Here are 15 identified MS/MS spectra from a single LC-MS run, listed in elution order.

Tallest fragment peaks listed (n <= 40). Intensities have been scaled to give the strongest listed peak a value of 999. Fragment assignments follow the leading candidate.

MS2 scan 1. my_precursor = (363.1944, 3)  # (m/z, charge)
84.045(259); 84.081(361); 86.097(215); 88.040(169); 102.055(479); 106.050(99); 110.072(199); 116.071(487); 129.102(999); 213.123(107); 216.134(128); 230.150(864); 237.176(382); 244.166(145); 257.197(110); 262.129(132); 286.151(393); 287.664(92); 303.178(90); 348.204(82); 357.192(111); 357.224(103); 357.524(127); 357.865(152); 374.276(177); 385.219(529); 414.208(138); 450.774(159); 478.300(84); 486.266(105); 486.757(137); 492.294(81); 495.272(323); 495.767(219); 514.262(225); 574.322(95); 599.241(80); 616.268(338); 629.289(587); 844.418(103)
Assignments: 116.071 = y1; 244.166 = y2; 230.150 = y4^2+; 574.322 = y5; 287.664 = y5^2+; 286.151 = b2; 385.219 = b3; 514.262 = b4; 629.289 = b5; 844.418 = b7; 486.757 = b8^2+; 357.224 = a3; 486.266 = a4; 357.192 = precursor-H2O^3+; 357.524 = precursor-NH3^3+; 216.134 = SK internal; 257.197 = KK internal; 84.045 = Imm-E-H2O; 84.081 = Imm-K-NH3; 88.040 = Imm-D; 102.055 = Imm-E
Assignment: REVEDSKKP [0.90]
Share of listed intensity explained: 58%; From protein: Cytohesin-1 (CYTH1, Q15438); Measured neutral mass: 1086.561 Da

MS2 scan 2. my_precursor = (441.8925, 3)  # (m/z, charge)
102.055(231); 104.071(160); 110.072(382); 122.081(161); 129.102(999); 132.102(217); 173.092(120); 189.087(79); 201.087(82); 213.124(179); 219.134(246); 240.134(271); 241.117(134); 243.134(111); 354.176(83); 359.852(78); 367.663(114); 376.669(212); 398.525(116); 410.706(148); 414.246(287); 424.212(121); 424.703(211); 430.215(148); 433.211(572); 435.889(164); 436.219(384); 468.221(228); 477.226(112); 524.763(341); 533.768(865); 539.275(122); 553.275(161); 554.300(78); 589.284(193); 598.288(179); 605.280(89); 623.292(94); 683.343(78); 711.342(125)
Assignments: 132.102 = y1; 219.134 = y2; 533.768 = y9^2+; 598.288 = y10^2+; 553.275 = b9^2+; 524.763 = y9-H2O^2+; 589.284 = y10-H2O^2+; 240.134 = b2-H2O; 241.117 = b2-NH3; 435.889 = precursor-H2O^3+; 436.219 = precursor-NH3^3+; 711.342 = PERAQE internal; 102.055 = Imm-E; 110.072 = Imm-H
Assignment: KEPERAQEHSL [0.90]
Share of listed intensity explained: 45%; From protein: DENN domain-containing protein 2D (DENND2D, Q9H6A0); Measured neutral mass: 1322.656 Da

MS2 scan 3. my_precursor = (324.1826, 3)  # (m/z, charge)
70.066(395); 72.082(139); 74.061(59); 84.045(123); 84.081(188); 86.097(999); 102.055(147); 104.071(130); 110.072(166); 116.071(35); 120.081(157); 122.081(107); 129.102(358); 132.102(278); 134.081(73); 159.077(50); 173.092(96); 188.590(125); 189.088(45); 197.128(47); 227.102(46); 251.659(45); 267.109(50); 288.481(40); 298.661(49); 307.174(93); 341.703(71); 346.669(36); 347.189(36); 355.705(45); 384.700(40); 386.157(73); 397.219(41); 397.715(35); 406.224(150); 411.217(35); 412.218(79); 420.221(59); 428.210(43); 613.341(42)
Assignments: 132.102 = y1; 613.341 = b5; 307.174 = b5^2+; 355.705 = b6^2+; 420.221 = b7^2+; 397.219 = b3-NH3; 298.661 = b5-NH3^2+; 347.189 = b6-NH3^2+; 227.102 = PE internal; 70.066 = Imm-P; 84.045 = Imm-E-H2O; 84.081 = Imm-K-NH3; 86.097 = Imm-L/I; 102.055 = Imm-E
Assignment: REKQAPEL [0.85]
Share of listed intensity explained: 53%; From protein: DNA fragmentation factor subunit alpha (DFFA, O00273); Measured neutral mass: 969.526 Da

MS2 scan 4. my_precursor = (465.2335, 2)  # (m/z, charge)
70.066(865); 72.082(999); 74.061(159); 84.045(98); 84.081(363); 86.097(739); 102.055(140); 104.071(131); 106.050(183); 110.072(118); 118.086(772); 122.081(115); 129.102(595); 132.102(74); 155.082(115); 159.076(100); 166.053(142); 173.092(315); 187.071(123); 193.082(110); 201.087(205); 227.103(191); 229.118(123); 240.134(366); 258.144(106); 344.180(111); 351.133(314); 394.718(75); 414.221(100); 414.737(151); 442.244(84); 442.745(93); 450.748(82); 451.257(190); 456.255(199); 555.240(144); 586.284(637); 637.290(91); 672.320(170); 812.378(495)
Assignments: 118.086 = y1; 344.180 = y3; 672.320 = y7; 258.144 = b2; 586.284 = b6; 812.378 = b8; 229.118 = y2-H2O; 240.134 = b2-H2O; 155.082 = GP internal; 227.103 = EP internal; 555.240 = PSSGPE internal; 70.066 = Imm-P; 72.082 = Imm-V; 84.045 = Imm-E-H2O; 84.081 = Imm-K-NH3; 102.055 = Imm-E
Assignment: KEPSSGPEV [0.90]
Share of listed intensity explained: 56%; From protein: Ubiquitin conjugation factor E4 B (UBE4B, O95155); Measured neutral mass: 928.452 Da

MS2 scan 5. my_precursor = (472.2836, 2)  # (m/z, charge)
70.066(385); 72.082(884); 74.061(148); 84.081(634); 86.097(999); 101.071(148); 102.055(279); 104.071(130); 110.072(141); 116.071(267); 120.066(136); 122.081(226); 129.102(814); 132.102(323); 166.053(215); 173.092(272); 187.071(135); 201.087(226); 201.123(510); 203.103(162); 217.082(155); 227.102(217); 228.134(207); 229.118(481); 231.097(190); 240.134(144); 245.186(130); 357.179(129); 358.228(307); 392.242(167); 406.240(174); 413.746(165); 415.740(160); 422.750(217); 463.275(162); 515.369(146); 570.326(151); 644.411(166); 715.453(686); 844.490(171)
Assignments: 132.102 = y1; 515.369 = y4; 644.411 = y5; 715.453 = y6; 358.228 = y6^2+; 844.490 = y7; 422.750 = y7^2+; 229.118 = b2; 413.746 = y7-H2O^2+; 201.123 = a2; 463.275 = precursor-H2O^2+; 173.092 = EA-CO internal; 201.087 = EA internal; 72.082 = Imm-V; 84.081 = Imm-K-NH3; 86.097 = Imm-L/I; 102.055 = Imm-E
Assignment: VEAEVKRL [0.99]
Share of listed intensity explained: 58%; From protein: Structural maintenance of chromosomes protein 4 (SMC4, Q9NTJ3); Measured neutral mass: 942.553 Da

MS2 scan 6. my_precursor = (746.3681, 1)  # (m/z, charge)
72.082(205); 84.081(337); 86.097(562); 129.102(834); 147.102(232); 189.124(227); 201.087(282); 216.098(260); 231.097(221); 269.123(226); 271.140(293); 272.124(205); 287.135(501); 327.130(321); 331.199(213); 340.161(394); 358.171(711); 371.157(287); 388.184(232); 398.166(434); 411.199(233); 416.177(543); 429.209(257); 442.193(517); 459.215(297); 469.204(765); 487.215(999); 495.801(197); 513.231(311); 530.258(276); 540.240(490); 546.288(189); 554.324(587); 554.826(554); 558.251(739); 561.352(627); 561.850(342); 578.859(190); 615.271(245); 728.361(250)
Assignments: 189.124 = y2; 331.199 = y4; 546.288 = y7; 201.087 = b2; 416.177 = b5; 487.215 = b6; 558.251 = b7; 615.271 = b8; 327.130 = b4-H2O; 398.166 = b5-H2O; 469.204 = b6-H2O; 540.240 = b7-H2O; 388.184 = a5; 530.258 = a7; 728.361 = precursor-H2O; 216.098 = SGA internal; 271.140 = GAAA internal; 287.135 = SGAA internal; 86.097 = Imm-L/I
Assignment: AESGAAAGL [0.98]
Share of listed intensity explained: 50%; From protein: Phosphatidylinositol 4-phosphate 5-kinase type-1 gamma (PIP5K1C, O60331); Measured neutral mass: 745.361 Da

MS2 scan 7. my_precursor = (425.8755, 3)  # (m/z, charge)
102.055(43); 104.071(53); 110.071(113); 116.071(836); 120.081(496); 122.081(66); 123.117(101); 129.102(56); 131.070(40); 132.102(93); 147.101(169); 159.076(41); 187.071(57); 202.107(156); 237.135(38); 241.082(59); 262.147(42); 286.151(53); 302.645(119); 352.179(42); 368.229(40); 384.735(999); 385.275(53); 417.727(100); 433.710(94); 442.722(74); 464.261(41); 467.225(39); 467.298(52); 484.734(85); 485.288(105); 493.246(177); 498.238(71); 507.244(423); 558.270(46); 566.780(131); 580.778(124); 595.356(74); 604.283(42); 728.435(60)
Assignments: 116.071 = y1; 286.151 = b2; 433.710 = b7^2+; 507.244 = b8^2+; 580.778 = b9^2+; 498.238 = b8-H2O^2+; 159.076 = GE-CO internal; 187.071 = GE internal; 102.055 = Imm-E; 110.071 = Imm-H; 120.081 = Imm-F
Assignment: REKHGEEFFP [0.90]
Share of listed intensity explained: 43%; From protein: Pre-mRNA-splicing factor SYF2 (SYF2, O95926); Measured neutral mass: 1274.605 Da

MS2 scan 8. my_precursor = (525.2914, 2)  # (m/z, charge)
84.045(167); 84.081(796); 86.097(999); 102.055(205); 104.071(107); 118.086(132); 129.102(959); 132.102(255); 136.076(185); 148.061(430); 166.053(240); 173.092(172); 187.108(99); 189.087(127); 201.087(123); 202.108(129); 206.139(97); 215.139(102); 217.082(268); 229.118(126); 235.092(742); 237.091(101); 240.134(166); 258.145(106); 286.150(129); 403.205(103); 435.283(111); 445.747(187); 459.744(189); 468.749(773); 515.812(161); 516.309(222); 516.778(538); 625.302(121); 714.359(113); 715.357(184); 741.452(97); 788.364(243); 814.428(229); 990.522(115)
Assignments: 132.102 = y1; 286.150 = b2; 403.205 = b6^2+; 459.744 = b7^2+; 625.302 = b5-NH3; 788.364 = b6-NH3; 516.778 = precursor-NH3^2+; 84.045 = Imm-E-H2O; 86.097 = Imm-L/I; 102.055 = Imm-E; 136.076 = Imm-Y
Assignment: REERAYIL [0.85]
Share of listed intensity explained: 30%; From protein: T-complex protein 1 subunit delta (CCT4, P50991); Measured neutral mass: 1048.568 Da

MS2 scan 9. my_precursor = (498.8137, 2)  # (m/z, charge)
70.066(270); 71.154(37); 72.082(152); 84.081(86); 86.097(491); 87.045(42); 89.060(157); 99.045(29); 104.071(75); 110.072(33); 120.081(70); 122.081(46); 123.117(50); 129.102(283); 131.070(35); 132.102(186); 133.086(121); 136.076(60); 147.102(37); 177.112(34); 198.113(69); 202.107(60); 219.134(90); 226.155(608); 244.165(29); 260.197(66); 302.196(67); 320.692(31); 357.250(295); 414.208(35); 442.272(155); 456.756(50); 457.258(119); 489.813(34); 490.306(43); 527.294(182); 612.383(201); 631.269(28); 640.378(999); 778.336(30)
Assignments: 132.102 = y1; 260.197 = y2; 357.250 = y3; 414.208 = b3; 527.294 = b4; 640.378 = b5; 320.692 = b5^2+; 612.383 = a5; 489.813 = precursor-H2O^2+; 226.155 = PK internal; 70.066 = Imm-P; 84.081 = Imm-K-NH3; 86.097 = Imm-L/I
Assignment: REQLLPKL [0.98]
Share of listed intensity explained: 64%; From protein: BRCA1-associated RING domain protein 1 (BARD1, Q99728); Measured neutral mass: 995.613 Da

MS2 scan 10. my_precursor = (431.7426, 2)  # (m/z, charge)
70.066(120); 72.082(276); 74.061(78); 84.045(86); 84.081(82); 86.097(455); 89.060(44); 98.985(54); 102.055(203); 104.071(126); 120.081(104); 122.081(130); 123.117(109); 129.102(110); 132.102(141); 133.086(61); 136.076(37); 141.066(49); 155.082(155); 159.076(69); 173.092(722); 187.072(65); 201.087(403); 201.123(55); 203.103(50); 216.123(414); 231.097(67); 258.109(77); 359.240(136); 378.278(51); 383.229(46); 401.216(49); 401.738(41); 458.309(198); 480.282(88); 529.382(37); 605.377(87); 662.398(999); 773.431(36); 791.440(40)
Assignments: 132.102 = y1; 359.240 = y3; 458.309 = y4; 605.377 = y5; 662.398 = y6; 791.440 = y7; 201.087 = b2; 258.109 = b3; 773.431 = y7-H2O; 173.092 = a2; 159.076 = EG-CO internal; 187.072 = EG internal; 72.082 = Imm-V; 84.045 = Imm-E-H2O; 86.097 = Imm-L/I; 102.055 = Imm-E; 120.081 = Imm-F
Assignment: AEGFVRAL [0.99]
Share of listed intensity explained: 67%; From protein: Transcription factor Jun (JUN, P05412); Measured neutral mass: 861.471 Da

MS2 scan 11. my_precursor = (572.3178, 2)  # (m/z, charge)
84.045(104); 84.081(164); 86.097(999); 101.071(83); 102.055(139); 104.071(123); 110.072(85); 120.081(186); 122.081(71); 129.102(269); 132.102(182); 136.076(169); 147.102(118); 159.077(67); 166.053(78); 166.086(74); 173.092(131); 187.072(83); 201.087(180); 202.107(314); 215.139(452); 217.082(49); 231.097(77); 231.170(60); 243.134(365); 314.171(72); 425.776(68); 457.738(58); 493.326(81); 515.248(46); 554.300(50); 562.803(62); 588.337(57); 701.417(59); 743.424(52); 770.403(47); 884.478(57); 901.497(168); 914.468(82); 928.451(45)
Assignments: 132.102 = y1; 588.337 = y5; 701.417 = y6; 901.497 = y8; 243.134 = b2; 314.171 = b3; 884.478 = b8; 215.139 = a2; 173.092 = EA-CO internal; 201.087 = EA internal; 84.045 = Imm-E-H2O; 84.081 = Imm-K-NH3; 86.097 = Imm-L/I; 101.071 = Imm-Q; 102.055 = Imm-E
Assignment: LEAEIKEAQL [0.99]
Share of listed intensity explained: 57%; From protein: Kinesin-like protein KIF14 (KIF14, Q15058); Measured neutral mass: 1142.621 Da

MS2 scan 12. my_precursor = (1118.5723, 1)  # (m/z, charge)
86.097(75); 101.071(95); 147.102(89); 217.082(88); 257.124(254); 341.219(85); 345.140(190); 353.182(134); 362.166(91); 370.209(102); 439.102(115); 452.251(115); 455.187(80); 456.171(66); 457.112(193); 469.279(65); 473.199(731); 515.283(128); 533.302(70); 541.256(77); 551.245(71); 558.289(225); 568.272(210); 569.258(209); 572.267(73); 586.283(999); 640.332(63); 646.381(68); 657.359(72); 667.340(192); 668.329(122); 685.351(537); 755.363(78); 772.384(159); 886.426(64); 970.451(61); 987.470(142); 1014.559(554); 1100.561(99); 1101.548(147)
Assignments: 646.381 = y6; 217.082 = b2; 345.140 = b3; 473.199 = b4; 586.283 = b5; 685.351 = b6; 772.384 = b7; 886.426 = b8; 987.470 = b9; 515.283 = y5-H2O; 568.272 = b5-H2O; 569.258 = b5-NH3; 667.340 = b6-H2O; 668.329 = b6-NH3; 755.363 = b7-NH3; 970.451 = b9-NH3; 558.289 = a5; 657.359 = a6; 1100.561 = precursor-H2O; 1101.548 = precursor-NH3; 257.124 = QQ internal; 341.219 = QIV internal; 370.209 = QQI internal; 469.279 = QQIV internal; 86.097 = Imm-L/I; 101.071 = Imm-Q
Assignment: SEQQIVSNTL [0.99]
Share of listed intensity explained: 74%; From protein: Eukaryotic translation initiation factor 4 gamma 1 (EIF4G1, Q04637); Measured neutral mass: 1117.565 Da

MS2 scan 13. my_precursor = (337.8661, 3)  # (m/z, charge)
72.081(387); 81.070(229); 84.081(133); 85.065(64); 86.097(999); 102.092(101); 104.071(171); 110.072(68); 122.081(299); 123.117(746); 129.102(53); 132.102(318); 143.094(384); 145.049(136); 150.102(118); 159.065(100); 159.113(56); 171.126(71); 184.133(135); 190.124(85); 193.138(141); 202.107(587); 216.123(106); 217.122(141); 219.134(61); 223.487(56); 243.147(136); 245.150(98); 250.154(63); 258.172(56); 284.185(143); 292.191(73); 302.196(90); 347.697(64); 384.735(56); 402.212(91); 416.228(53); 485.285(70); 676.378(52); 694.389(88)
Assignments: 132.102 = y1; 219.134 = y2; 384.735 = y7^2+; 694.389 = b6; 347.697 = b6^2+; 676.378 = b6-H2O; 72.081 = Imm-V; 84.081 = Imm-K-NH3; 86.097 = Imm-L/I; 110.072 = Imm-H
Assignment: KDHLLSVSL [0.99]
Share of listed intensity explained: 32%; From protein: WD repeat-containing protein 1 (WDR1, O75083); Measured neutral mass: 1010.576 Da

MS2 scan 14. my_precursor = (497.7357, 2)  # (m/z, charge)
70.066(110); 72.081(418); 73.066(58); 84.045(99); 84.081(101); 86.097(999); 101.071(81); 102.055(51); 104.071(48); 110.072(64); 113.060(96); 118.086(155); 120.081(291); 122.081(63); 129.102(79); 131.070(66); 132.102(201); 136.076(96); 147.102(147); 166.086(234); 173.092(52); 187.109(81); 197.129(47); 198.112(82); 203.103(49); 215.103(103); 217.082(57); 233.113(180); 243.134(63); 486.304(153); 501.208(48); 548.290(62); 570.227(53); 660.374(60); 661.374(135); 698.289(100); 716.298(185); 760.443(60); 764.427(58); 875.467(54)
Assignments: 166.086 = y1; 501.208 = b4; 716.298 = b6; 570.227 = b5-H2O; 698.289 = b6-H2O; 84.045 = Imm-Q-NH3; 86.097 = Imm-L/I; 101.071 = Imm-Q; 110.072 = Imm-H; 120.081 = Imm-F
Assignment: HDFTSQIF [0.90]
Share of listed intensity explained: 42%; Measured neutral mass: 993.457 Da

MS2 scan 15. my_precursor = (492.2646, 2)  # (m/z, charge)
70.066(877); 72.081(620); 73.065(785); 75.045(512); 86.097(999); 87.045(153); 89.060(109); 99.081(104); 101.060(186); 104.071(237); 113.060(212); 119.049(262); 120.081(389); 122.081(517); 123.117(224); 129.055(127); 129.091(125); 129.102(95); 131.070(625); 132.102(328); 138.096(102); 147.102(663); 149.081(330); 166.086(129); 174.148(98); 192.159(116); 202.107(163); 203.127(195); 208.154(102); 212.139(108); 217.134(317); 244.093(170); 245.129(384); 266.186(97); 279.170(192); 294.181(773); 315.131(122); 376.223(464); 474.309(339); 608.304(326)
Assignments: 132.102 = y1; 279.170 = y2; 376.223 = y3; 244.093 = b2; 315.131 = b3; 608.304 = b6; 294.181 = PPV internal; 70.066 = Imm-P; 72.081 = Imm-V; 86.097 = Imm-L/I; 120.081 = Imm-F
Assignment: NEAPPVPFL [0.99]
Share of listed intensity explained: 41%; From protein: GPI-anchor transamidase component PIGT (PIGT, Q969N2); Measured neutral mass: 982.515 Da

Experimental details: Material from Homo sapiens was analysed. The study asks how the aminopeptidase ERAP2 shapes the peptide repertoire presented by HLA-B*40:02, an MHC class I allele linked to ankylosing spondylitis. HLA-B*40:02-bound peptides from wild-type and CRISPR ERAP2-knockout C1R-B*40:02 transfectant cells were compared by label-free quantitative LC-MS/MS, with three independent preparations per cell line. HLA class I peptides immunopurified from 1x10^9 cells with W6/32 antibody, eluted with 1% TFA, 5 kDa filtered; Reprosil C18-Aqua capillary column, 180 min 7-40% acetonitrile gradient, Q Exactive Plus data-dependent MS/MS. Digestion protocol: none (no protease). Precursor fragmentation: HCD.